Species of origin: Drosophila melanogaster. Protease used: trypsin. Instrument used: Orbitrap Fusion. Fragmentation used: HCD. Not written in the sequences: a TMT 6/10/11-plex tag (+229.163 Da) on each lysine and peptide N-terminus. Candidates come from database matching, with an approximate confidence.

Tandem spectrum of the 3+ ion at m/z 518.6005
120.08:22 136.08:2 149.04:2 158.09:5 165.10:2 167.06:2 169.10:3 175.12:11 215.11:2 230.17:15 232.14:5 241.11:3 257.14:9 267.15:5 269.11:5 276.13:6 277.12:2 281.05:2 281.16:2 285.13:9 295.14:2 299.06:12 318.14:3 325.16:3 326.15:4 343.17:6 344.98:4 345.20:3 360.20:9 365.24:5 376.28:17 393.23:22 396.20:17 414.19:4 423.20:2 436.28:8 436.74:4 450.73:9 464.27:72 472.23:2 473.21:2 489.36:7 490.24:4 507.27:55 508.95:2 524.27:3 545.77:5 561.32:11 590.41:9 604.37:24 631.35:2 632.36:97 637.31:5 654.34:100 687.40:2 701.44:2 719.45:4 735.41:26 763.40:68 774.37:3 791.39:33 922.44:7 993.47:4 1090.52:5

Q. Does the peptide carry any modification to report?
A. None to report.

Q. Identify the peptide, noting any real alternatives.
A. YAPAMHFFQGR
Confidence: 0.99
Other possibilities: none

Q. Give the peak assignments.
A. F immonium at 120.08, Y immonium at 136.08, y1-NH3 at 158.09, int AP at 169.10, y1 at 175.12, y2-NH3 at 215.11, cleaved tag at 230.17, y2 at 232.14, int MH-CO at 241.11, int HF-CO at 257.14, int FF-CO at 267.15, int MH at 269.11, int FQ at 276.13, int HF at 285.13, int FF at 295.14, y3-NH3 at 343.17, y3 at 360.20, a1 at 365.24, b1 at 393.23, y6^2+ at 396.20, int FFQ at 423.20, a2 at 436.28, b6^2+ at 450.73, b2 at 464.27, y4-NH3 at 490.24, y4 at 507.27, b7^2+ at 524.27, y9^2+ at 545.77, b3 at 561.32, a4 at 604.37, b4 at 632.36, y5-NH3 at 637.31, y5 at 654.34, a5 at 735.41, b5 at 763.40, y6-NH3 at 774.37, y6 at 791.39, y7 at 922.44, y8 at 993.47, y9 at 1090.52

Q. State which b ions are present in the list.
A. b1, b2, b3, b4, b5, b6 and b7.

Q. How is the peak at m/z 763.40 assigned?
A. The peak at m/z 763.40 is assigned to b5, which represents the first 5 residues (YAPAM), charge 1+.

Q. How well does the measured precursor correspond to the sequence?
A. The m/z should be 518.6010 in theory, so the error is -1.0 ppm.